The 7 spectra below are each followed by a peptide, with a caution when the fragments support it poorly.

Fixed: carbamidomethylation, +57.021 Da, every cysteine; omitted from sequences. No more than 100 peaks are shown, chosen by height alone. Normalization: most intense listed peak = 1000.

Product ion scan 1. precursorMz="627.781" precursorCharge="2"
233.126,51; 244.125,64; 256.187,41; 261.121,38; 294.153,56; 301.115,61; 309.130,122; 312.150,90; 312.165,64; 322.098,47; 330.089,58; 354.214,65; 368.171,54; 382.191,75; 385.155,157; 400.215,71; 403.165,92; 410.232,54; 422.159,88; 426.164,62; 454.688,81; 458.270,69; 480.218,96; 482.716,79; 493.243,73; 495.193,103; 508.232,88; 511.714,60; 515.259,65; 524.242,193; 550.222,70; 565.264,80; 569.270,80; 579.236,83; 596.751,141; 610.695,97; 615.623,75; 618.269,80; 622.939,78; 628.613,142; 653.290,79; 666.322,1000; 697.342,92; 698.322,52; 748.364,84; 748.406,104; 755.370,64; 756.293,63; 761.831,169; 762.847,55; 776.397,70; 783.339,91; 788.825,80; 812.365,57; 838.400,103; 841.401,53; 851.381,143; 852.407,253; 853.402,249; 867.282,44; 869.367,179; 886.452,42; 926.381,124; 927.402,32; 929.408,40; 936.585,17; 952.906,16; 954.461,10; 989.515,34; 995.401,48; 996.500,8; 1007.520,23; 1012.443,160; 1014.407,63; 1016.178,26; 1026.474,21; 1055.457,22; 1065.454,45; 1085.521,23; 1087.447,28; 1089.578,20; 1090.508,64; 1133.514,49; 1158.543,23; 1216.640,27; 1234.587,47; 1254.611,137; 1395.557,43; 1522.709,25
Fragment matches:
m/z 312.165: y3
m/z 385.155: b3-H2O
m/z 403.165: b3
m/z 569.270: y5
m/z 666.322: y6
m/z 852.407: y7
m/z 926.381: b7-NH3
m/z 995.401: y8-NH3
m/z 1012.443: y8
Ranking:
* ELCWPEQGVH (99%)
Formula: C55H79N15O17S | Calculated mass: 1253.5499 Da | Order taken from the database: E1-L2, E6-Q7, G8-H10

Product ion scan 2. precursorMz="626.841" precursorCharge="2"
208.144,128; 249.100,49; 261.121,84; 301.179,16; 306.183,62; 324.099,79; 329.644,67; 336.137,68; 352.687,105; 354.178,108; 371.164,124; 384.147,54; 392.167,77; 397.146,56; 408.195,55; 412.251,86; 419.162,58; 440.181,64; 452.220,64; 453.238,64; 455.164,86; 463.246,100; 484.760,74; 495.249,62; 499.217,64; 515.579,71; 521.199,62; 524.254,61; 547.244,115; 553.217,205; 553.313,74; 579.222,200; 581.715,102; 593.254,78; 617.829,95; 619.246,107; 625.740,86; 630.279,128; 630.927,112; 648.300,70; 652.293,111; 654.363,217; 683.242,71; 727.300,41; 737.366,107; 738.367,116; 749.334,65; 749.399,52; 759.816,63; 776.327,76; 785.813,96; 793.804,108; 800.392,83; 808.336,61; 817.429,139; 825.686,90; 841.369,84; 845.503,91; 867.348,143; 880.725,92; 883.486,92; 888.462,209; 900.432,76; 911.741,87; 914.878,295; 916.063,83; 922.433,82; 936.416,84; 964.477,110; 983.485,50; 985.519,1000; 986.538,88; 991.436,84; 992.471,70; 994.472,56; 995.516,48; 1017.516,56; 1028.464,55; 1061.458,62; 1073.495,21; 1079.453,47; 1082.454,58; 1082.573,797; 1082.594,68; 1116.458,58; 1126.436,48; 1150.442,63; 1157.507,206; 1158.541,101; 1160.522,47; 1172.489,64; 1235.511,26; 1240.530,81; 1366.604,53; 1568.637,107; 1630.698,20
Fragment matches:
m/z 553.313: y4
m/z 617.829: p-H2O^2+
m/z 654.363: y5
m/z 800.392: y6-NH3
m/z 817.429: y6
m/z 888.462: y7
m/z 985.519: y8
m/z 1082.573: y9
Ranking:
* GLPPAYTQHLR (99%)
Formula: C57H89N17O15 | Calculated mass: 1251.6724 Da | Order taken from the database: G1-L2, Q8-R11

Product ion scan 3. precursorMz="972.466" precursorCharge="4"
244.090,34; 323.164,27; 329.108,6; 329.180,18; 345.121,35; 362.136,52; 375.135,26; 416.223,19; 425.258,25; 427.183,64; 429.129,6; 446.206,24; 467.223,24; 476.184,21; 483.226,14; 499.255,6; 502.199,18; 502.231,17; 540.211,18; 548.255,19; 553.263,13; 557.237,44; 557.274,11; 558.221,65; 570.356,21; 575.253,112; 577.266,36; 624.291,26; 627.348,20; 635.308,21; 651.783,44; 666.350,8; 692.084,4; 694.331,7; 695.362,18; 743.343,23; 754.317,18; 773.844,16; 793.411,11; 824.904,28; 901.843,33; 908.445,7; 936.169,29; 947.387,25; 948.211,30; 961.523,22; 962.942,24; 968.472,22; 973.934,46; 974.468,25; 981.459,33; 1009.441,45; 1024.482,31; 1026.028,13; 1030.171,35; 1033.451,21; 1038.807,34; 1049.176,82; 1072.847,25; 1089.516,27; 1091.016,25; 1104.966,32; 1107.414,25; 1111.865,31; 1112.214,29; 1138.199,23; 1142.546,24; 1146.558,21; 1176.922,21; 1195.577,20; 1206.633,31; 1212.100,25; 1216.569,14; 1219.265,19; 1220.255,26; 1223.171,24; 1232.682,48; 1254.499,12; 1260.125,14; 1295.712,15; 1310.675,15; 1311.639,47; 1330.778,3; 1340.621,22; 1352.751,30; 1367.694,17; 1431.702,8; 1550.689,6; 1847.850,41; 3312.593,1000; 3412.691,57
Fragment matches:
m/z 362.136: b3
m/z 375.135: int MEN
m/z 476.184: b4
m/z 557.237: b5-H2O
m/z 558.221: b5-NH3
m/z 575.253: b5
m/z 627.348: y5
m/z 743.343: b7
m/z 981.459: y8-H2O
m/z 1009.441: b10-NH3
m/z 1024.482: y17^2+
m/z 1847.850: y15
m/z 3312.593: y29
Ranking:
* TMENVPAGPEEITEVLESLENLMHHSEENPNQIR (60%)
* none of these (40%)

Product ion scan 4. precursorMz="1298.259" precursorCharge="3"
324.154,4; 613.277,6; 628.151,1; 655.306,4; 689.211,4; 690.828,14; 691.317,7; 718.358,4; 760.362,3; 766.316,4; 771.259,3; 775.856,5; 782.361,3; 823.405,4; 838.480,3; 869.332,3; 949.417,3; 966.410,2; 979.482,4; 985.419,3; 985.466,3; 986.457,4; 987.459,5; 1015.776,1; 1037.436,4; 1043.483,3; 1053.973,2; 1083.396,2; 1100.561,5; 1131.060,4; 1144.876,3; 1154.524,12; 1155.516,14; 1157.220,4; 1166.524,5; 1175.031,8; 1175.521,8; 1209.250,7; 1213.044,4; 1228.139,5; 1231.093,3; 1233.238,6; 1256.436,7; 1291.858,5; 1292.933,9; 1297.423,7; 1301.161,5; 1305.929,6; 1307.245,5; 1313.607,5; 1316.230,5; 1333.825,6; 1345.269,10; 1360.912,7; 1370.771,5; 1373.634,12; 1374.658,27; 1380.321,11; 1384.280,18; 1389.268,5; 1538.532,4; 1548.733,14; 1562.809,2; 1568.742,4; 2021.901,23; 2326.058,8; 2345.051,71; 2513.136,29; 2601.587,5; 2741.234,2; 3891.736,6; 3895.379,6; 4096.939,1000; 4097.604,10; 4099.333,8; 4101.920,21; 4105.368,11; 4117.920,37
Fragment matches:
m/z 690.828: y13^2+
m/z 760.362: y7
m/z 986.457: y9
m/z 1155.516: b12
m/z 1548.733: b17
m/z 2021.901: y19
m/z 2345.051: y22
m/z 2513.136: b26
Ranking:
* VPAPESTASDEAPGAPAPPEPPESCAPEPAPEGPSQSER (60%)
* none of these (40%)

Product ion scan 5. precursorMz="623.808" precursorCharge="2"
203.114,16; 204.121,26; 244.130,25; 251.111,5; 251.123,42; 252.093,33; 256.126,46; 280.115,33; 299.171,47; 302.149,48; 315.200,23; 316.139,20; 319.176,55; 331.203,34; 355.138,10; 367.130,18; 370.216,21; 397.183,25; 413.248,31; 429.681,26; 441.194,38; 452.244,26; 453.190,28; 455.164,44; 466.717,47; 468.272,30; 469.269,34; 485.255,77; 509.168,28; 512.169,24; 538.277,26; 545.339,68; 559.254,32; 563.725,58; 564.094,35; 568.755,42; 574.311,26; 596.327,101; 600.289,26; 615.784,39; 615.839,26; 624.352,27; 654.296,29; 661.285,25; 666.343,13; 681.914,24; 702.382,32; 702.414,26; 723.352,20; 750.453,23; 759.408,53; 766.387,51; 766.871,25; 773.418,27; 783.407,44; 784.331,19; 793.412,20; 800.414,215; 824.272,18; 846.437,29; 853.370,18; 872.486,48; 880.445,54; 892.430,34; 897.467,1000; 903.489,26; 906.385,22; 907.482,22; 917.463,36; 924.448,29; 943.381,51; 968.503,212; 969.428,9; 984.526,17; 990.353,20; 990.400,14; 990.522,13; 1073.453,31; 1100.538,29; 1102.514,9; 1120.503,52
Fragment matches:
m/z 251.123: a2
m/z 302.149: int PGF
m/z 331.203: y3
m/z 468.272: y4
m/z 596.327: y5
m/z 800.414: y7
m/z 880.445: y8-NH3
m/z 897.467: y8
m/z 968.503: y9
Ranking:
* FMAPGFQHVGR (99%)
Formula: C57H83N17O13S | Calculated mass: 1245.6077 Da | Order taken from the database: F1-M2, G5-F6, V9-R11

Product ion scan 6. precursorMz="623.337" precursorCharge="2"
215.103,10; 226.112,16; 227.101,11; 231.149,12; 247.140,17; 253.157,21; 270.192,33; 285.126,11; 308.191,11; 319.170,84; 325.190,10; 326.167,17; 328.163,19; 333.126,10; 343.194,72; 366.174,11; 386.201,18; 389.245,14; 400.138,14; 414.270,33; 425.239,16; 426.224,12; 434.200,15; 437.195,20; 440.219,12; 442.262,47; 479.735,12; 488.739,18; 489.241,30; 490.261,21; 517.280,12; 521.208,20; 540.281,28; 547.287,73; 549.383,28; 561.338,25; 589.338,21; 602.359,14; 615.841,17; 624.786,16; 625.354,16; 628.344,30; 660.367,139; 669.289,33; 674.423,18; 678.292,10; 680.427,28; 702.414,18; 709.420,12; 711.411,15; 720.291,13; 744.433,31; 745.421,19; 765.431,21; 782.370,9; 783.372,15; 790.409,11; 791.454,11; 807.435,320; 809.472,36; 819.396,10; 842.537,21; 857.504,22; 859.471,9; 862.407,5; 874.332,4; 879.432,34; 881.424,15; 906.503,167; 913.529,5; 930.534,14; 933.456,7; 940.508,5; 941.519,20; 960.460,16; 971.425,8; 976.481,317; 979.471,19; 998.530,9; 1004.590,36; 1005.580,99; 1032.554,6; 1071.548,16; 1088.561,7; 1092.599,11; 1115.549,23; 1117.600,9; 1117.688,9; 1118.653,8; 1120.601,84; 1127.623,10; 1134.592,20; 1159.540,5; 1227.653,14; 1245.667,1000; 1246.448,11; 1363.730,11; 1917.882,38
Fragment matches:
m/z 270.192: b2
m/z 437.195: y3
m/z 440.219: y7^2+
m/z 479.735: y8-H2O^2+
m/z 488.739: y8^2+
m/z 669.289: y5
m/z 782.370: y6
m/z 791.454: b7-H2O
m/z 809.472: b7
m/z 862.407: y7-NH3
m/z 879.432: y7
m/z 940.508: b8
m/z 976.481: y8
m/z 1071.548: b9
m/z 1115.549: y9-NH3
m/z 1245.667: p
Ranking:
* LRPPIMTMMR (95%)
Formula: C53H96N16O12S3 | Calculated mass: 1244.6556 Da | Order taken from the database: L1-R2, M6-T7

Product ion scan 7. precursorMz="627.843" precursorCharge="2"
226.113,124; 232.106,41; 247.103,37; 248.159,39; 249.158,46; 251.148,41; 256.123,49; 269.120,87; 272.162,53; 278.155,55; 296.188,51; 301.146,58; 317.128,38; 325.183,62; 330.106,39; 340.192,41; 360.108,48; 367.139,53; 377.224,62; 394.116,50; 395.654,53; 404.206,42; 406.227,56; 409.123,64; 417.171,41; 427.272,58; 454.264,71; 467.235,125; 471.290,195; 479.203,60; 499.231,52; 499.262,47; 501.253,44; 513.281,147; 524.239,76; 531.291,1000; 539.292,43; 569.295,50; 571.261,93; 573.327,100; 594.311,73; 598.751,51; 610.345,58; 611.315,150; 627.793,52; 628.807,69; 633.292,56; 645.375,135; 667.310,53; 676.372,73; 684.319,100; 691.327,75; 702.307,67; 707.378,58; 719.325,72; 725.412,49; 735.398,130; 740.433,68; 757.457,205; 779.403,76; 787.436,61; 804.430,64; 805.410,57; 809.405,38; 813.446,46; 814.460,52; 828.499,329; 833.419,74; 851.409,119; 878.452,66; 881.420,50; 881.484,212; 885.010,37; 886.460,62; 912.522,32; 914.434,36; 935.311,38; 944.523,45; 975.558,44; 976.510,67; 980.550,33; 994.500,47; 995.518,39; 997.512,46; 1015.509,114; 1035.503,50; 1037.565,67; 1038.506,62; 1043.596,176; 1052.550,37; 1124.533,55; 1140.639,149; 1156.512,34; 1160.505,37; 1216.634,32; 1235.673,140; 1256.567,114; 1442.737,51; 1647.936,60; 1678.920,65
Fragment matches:
m/z 248.159: y2
m/z 513.281: y4-H2O
m/z 531.291: y4
m/z 611.315: b7
m/z 707.378: b8-NH3
m/z 740.433: y6-NH3
m/z 757.457: y6
m/z 804.430: b9-NH3
m/z 828.499: y7
m/z 1043.596: y9
m/z 1140.639: y10
Ranking:
* GGPSQALIPWTK (99%)
Formula: C58H91N15O16 | Calculated mass: 1253.6768 Da | Order taken from the database: S4-Q5, P9-W10, T11-K12

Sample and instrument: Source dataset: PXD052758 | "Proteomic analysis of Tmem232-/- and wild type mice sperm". Biological source: Mus musculus. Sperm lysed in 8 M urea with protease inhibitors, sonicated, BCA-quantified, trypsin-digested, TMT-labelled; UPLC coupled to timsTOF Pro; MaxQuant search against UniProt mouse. Protein cleavage by trypsin. These spectra were measured on timsTOF Pro. Processing: isotope clusters collapsed and converted to charge 1; other peaks left as measured.